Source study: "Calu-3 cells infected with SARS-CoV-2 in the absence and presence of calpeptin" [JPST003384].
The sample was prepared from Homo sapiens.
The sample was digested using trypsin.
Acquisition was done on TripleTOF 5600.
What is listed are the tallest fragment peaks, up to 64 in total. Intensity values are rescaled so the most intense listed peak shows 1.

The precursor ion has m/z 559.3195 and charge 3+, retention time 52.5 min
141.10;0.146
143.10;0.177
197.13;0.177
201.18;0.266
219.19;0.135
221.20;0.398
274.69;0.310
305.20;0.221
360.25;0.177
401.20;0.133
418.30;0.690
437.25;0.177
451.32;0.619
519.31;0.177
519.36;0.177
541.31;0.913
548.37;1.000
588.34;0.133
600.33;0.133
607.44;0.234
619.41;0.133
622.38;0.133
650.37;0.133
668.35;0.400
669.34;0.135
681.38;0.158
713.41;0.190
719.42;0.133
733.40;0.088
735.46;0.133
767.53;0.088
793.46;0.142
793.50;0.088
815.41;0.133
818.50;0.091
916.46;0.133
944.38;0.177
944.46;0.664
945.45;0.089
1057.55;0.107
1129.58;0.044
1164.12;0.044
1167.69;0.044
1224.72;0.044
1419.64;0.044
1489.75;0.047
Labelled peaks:
y1	451.32
y2	548.37
y2++	274.69
y3	619.41
b1	418.30
b3	668.35
b4	815.41
b5	944.46
b6	1057.55
a5	916.46
Call: (itraq8)-LTC(mmts)FELAPK(itraq8) - secure, 99%
Calculated monoisotopic mass: 1674.9298 Da
Share of listed intensity explained: 42%
Bond coverage: 7 of 8
Source protein: Gamma-interferon-inducible protein 16 (IFI16, Q16666)
Position in protein: 735-743
Species: Homo sapiens
Neutral mass: 1674.937 Da